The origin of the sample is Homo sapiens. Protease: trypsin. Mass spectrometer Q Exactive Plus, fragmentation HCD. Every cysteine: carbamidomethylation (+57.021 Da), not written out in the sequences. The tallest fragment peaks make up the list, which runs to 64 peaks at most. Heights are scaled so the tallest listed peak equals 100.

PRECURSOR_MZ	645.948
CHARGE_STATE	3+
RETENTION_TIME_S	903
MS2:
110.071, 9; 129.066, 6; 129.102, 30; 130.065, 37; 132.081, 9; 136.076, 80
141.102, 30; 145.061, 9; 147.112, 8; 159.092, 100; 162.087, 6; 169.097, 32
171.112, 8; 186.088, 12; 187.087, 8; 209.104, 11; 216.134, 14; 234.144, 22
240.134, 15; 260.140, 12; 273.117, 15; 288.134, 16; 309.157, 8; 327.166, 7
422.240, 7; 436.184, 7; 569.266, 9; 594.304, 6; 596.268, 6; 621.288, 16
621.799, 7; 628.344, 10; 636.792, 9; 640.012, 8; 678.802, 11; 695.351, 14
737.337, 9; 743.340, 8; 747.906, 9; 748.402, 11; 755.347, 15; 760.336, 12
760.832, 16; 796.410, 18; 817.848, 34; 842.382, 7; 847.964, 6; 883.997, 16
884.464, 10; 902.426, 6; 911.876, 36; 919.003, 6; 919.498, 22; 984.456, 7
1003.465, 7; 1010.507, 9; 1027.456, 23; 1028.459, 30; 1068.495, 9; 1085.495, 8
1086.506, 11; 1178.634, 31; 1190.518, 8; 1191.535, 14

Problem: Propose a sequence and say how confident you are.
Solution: LGMDYDGRPHCGLDDSK (confidence 99%)

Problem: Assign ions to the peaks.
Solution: 147.112: y_1 +K; 234.144: y_2 +S; 1028.459: y_9; 621.288: y_11^2 +GR; 678.802: y_12^2 +D; 760.336: y_13^2 +Y; 817.848: y_14^2 +D; 911.876: y_16^2 +GM; 171.112: b_2 +LG; 129.102: y_1-H2O; 216.134: y_2-H2O; 110.071: Imm-H; 136.076: Imm-Y; 760.832: y_13^2 M+1

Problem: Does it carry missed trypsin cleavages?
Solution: Count: 0.